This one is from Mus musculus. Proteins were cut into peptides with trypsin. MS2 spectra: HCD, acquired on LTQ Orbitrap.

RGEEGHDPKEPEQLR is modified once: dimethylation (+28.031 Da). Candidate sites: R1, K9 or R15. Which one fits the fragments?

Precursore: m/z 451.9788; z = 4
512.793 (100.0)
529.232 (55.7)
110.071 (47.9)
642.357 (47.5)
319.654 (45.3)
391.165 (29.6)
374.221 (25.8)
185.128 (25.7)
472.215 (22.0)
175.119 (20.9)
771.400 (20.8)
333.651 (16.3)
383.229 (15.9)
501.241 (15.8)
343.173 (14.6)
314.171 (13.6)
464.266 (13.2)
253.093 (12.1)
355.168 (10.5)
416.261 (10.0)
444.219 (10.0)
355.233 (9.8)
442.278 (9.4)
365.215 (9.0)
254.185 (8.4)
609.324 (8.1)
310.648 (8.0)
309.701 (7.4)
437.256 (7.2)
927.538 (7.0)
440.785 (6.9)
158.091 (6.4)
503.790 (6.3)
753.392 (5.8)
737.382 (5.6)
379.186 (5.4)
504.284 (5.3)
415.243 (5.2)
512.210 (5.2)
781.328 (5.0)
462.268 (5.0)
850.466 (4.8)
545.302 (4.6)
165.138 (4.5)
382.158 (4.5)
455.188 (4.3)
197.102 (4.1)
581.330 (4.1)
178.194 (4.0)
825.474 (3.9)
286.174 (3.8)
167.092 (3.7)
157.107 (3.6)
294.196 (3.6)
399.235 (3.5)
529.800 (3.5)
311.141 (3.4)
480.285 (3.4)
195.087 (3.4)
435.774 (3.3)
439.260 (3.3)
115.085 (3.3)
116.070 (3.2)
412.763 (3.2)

Take y1 at 175.119, y5 at 642.357 and y6 at 771.400: this evidence fits K9 and not R15. Checked against b7++ at 391.165, y8++ at 512.793 and b5 at 529.232: K9 fits, no fit for R1. The modification is placed on K9, which gives RGEEGHDPK[Dimethyl]EPEQLR.

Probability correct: 90%
Peak identities: imm H = 110.071 | y1-H2O = 157.107 | y1-NH3 = 158.091 | int. GH-CO = 167.092 | y1 = 175.119 | int. GH = 195.087 | b2-NH3 = 197.102 | int. HD = 253.093 | int. PK[Dimethyl] = 254.185 | int. K[Dimethyl]E = 286.174 | b6++ = 333.651 | b3 = 343.173 | b7-H2O++ = 382.158 | int. PK[Dimethyl]E = 383.229 | b7++ = 391.165 | y3-NH3 = 399.235 | y3 = 416.261 | a4 = 444.219 | b4-NH3 = 455.188 | y7++ = 464.266 | b4 = 472.215 | int. PK[Dimethyl]EP = 480.285 | a5 = 501.241 | y8-H2O++ = 503.790 | y8-NH3++ = 504.284 | b5-NH3 = 512.210 | y8++ = 512.793 | b5 = 529.232 | y4 = 545.302 | int. PK[Dimethyl]EPE = 609.324 | y5 = 642.357 | int. PK[Dimethyl]EPEQ = 737.382 | y6-H2O = 753.392 | y6 = 771.400 | b7 = 781.328